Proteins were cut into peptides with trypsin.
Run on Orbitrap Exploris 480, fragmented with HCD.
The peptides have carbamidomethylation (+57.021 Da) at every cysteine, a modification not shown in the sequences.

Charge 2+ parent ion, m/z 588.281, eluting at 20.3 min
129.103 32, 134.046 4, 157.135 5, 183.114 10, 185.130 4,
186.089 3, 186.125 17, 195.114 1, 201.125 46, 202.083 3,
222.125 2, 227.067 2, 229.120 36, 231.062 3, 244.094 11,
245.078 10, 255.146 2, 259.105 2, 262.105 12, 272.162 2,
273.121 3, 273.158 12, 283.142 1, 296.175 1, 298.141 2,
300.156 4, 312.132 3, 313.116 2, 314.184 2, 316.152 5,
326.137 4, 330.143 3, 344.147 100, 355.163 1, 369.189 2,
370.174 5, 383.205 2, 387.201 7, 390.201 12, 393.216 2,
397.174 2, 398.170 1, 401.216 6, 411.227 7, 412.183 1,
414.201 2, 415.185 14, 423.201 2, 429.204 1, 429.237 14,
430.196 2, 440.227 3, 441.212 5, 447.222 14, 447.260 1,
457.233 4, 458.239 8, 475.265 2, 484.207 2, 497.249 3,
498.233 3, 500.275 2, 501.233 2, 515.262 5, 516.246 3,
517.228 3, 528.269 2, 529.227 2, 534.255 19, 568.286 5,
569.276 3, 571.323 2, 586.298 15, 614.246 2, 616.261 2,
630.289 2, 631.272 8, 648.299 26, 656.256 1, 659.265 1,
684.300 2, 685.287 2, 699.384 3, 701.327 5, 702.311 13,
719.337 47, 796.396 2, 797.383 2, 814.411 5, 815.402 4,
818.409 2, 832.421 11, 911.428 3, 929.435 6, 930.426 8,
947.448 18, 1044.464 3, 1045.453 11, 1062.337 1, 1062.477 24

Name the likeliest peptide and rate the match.
1. IDDIANSGKQD - 99%

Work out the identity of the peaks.
- 134.046: y1+
- 157.135: int. IA-CO
- 185.130: int. IA
- 186.089: int. AN
- 186.125: int. GK
- 201.125: a2+
- 202.083: int. NS
- 229.120: b2+
- 231.062: int. DD
- 244.094: y2-H2O+
- 245.078: y2-NH3+
- 255.146: int. SGK-H2O
- 259.105: int. NSG
- 262.105: y2+
- 273.121: int. ANS
- 273.158: int. SGK
- 300.156: int. DIA
- 314.184: int. GKQ
- 316.152: a3+
- 326.137: b3-H2O+
- 330.143: int. ANSG
- 344.147: b3+
- 387.201: int. NSGK
- 390.201: y3+
- 401.216: int. SGKQ
- 414.201: int. DIAN
- 415.185: int. DDIA
- 429.237: a4+
- 430.196: y4-NH3+
- 447.222: y4+
- 457.233: b4+
- 500.275: a5+
- 516.246: y5-H2O+
- 517.228: y5-NH3+
- 528.269: b5+
- 534.255: y5+
- 630.289: y6-H2O+
- 631.272: y6-NH3+
- 648.299: y6+
- 701.327: y7-H2O+
- 702.311: y7-NH3+
- 719.337: y7+
- 814.411: y8-H2O+
- 815.402: y8-NH3+
- 832.421: y8+
- 929.435: y9-H2O+
- 930.426: y9-NH3+
- 947.448: y9+
- 1044.464: y10-H2O+
- 1045.453: y10-NH3+
- 1062.477: y10+

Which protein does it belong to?
Receptor expression-enhancing protein (LOC113496064, A0A7E5VRP5), residues 156 to 166.

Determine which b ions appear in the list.
b2, b3, b4 and b5.

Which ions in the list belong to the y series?
y1, y2, y3, y4, y5, y6, y7, y8, y9 and y10.

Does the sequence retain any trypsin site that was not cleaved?
1, on the C-terminal side of K9.